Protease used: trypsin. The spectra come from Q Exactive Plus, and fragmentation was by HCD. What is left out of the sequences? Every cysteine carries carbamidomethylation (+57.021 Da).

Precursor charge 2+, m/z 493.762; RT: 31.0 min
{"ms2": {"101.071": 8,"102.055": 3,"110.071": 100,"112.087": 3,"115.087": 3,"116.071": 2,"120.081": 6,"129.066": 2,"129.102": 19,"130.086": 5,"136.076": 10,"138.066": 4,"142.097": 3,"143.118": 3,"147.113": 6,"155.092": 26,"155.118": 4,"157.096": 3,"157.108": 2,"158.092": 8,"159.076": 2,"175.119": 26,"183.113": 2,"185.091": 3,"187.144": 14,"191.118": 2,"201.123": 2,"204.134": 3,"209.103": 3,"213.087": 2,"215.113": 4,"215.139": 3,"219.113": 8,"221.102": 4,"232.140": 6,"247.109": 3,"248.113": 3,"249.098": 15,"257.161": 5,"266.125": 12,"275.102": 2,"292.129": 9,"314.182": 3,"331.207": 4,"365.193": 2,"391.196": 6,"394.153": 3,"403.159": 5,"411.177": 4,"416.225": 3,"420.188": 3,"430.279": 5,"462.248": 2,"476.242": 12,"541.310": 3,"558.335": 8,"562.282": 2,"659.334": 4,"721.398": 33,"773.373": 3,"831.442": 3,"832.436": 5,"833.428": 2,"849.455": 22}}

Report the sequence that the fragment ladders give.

Precursor m/z 493.762, charge 2+, neutral mass 985.509 Da.

y series, C-terminal residue first, counted from water plus a proton (19.018):
y1 175.119: +156.101 = R
y2 232.140: +57.021 = G
y3 331.207: +99.067 = V
y4 430.279: +99.072 = V
y5 558.335: +128.056 = Q
y6 721.398: +163.063 = Y
y7 849.455: +128.057 = Q
Interval from the last y ion to the full peptide (MH+): 137.06 = H

Sequence matched: HQYQVVGR (theoretical mass 985.509 Da).

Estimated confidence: 99%
Identified fragments: 175.12: y1, 232.14: y2, 331.21: y3, 430.28: y4, 558.34: y5, 721.40: y6, 849.46: y7, 266.13: b2, 157.11: y1-H2O, 158.09: y1-NH3, 215.11: y2-NH3, 314.18: y3-NH3, 541.31: y5-NH3, 832.44: y7-NH3, 248.11: b2-H2O, 249.10: b2-NH3, 411.18: b3-H2O, 129.10: internal-VG-CO, 157.10: internal-VG, 292.13: internal-QY, 391.20: internal-YQV, 420.19: internal-QYQ, 101.07: imm(Q), 110.07: imm(H), 112.09: imm(R-NH3), 136.08: imm(Y)